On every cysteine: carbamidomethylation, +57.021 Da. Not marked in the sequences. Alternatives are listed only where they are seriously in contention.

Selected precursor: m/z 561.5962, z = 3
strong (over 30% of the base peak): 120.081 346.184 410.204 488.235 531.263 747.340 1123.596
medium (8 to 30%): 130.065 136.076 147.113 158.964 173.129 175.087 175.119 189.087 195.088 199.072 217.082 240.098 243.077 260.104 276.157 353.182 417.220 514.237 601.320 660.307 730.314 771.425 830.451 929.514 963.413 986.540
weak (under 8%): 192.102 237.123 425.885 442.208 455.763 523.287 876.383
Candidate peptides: {"GW(+15.99)LSLFSESENAGNR": "75%"}
Measured neutral mass: 1681.767 Da
Peak annotations:
y1	175.12
y3	346.18
y4	417.22
y5	531.26
y6	660.31
y7	747.34
y8	876.38
y9	963.41
b2	260.10
y5-17	514.24
y7-17	730.31
b4-18	442.21
immonium F	120.08

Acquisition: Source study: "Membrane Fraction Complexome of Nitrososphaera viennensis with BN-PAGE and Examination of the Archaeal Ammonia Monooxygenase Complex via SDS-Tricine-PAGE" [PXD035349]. The specimen is from Nitrososphaera viennensis EN76. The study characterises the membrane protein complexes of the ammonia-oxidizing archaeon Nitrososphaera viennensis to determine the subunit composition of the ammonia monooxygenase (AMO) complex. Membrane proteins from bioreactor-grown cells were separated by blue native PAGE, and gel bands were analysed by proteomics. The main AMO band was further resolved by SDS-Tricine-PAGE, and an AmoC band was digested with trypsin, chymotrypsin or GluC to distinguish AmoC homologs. Recorded for this sample: strain: EN76; material: membrane fraction; medium: freshwater medium with ammonium chloride and pyruvate; setting: continuous bioreactor culture; extract: n-dodecyl-beta-D-maltoside solubilised membrane proteins, gel bands. Proteolysis was carried out with trypsin. The instrument used was Q Exactive HF. Multiply charged fragments may be listed at their singly charged m/z, since the data were charge-deconvoluted.